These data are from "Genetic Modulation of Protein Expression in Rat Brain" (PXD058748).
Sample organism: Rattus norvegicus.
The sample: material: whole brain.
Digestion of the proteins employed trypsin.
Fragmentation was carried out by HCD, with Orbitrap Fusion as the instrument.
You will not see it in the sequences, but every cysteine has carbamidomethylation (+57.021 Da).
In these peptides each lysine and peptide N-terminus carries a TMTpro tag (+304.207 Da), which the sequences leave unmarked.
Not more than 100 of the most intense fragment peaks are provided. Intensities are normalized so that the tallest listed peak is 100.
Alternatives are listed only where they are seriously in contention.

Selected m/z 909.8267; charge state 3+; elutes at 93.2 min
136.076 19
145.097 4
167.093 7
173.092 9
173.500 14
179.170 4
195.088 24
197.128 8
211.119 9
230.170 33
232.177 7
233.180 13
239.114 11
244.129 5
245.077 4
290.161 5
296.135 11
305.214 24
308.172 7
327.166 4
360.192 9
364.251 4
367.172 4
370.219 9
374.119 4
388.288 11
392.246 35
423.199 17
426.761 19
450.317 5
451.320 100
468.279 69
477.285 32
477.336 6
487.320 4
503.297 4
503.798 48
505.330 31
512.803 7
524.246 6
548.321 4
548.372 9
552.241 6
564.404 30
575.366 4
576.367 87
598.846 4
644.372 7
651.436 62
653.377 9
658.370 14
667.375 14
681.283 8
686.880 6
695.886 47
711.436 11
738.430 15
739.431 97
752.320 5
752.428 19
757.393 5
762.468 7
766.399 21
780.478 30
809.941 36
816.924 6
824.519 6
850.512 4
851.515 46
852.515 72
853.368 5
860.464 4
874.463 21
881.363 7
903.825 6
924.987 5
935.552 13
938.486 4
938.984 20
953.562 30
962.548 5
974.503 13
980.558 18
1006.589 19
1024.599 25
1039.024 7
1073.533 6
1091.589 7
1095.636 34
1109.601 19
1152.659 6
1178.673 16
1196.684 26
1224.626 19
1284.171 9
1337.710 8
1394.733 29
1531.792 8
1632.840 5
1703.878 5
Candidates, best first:
  SLAYLTAATHGLDEEAESLK, 99%
PTMs: only the fixed ones; Mass error: -1.5 ppm; Cleavages seen: 19 of 19; Source protein: Coatomer subunit alpha (Copa, G3V6T1); Protein positions: 759-778; Taxon: Rattus norvegicus; Neutral mass: 2726.458 Da; Residues the ladder does not order: none
Labelled peaks:
451.320: y1
739.431: b4
576.367: b3
852.515: b5
651.436: y3
695.886: b11++
851.515: y5
809.941: b13++
392.246: b1
1095.636: b8
505.330: b2
780.478: y4
953.562: b6
564.404: y2
1394.733: y10
1196.684: b9
1024.599: b7
305.214: whole tag
195.088: internal HG
766.399: y11++
874.463: b14++
938.984: b15++
1224.626: y8
1006.589: b7-H2O
1109.601: y7
136.076: Imm-Y
752.428: b12++
980.558: y6
423.199: internal HGLD
1178.673: b9-H2O
658.370: b10-H2O++
667.375: b10++
935.552: b6-H2O
974.503: b16++
711.436: a4
239.114: internal TH
296.135: internal THG
173.092: internal TA
548.372: a3
211.119: internal TH-CO
1337.710: y9
1531.792: y11
1039.024: b17++
167.093: internal HG-CO
762.468: y4-H2O
308.172: internal HGL
1091.589: y7-H2O
1073.533: b18-H2O++
477.336: a2
816.924: y12++
824.519: a5
686.880: b11-H2O++
903.825: parent-H2O+++
1632.840: y12
962.548: y6-H2O
1703.878: y13
244.129: internal TAA
757.393: y11-H2O++
367.172: internal ATHG
938.486: y15++
364.251: a1
245.077: internal DE
487.320: b2-H2O
145.097: internal TA-CO
374.119: internal DEE